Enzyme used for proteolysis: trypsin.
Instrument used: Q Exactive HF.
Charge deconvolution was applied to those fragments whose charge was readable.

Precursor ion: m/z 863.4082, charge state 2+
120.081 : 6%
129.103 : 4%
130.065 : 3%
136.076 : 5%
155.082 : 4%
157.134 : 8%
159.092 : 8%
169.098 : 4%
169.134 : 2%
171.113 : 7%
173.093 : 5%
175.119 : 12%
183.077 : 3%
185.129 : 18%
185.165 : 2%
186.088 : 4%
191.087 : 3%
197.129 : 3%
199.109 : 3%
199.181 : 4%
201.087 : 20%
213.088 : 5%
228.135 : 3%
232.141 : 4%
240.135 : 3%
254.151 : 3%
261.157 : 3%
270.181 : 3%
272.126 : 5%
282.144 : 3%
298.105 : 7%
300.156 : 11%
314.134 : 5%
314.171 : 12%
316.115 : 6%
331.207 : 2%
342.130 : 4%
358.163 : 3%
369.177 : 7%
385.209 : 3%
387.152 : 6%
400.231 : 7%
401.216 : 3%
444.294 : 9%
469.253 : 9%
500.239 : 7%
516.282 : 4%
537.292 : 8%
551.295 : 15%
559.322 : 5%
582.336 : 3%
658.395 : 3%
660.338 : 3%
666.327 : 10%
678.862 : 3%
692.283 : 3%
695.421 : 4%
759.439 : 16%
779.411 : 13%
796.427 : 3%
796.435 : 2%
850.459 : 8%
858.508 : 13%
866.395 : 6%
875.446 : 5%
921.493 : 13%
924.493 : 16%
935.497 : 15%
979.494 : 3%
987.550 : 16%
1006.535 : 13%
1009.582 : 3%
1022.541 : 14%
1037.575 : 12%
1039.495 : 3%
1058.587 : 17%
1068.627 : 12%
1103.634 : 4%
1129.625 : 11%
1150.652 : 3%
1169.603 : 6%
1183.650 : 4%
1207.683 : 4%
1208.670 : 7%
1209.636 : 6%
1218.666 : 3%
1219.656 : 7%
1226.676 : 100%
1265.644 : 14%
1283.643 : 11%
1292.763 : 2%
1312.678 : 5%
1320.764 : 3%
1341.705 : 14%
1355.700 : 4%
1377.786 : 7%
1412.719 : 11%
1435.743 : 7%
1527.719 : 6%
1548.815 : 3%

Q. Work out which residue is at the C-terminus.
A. R = arginine.

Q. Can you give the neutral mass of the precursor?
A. Neutral mass = 2 × (m/z − 1.00728) = 1724.802 Da.

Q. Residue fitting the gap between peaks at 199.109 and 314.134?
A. Between the peaks lies a gap of 115.025, matching aspartate (D), for which the residue mass is 115.027.

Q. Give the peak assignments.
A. 120.08 (Imm-F), 136.08 (Imm-Y), 171.11 (a2), 175.12 (y1), 199.11 (b2), 314.13 (b3), 551.30 (y5), 666.33 (y6), 779.41 (y7), 935.50 (y9), 1006.54 (y10), 1169.60 (y11), 1265.64 (y13-18), 1283.64 (y13), 1527.72 (y15)

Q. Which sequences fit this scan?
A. TPDEGGYAGVLDGFATR
Conf.: very high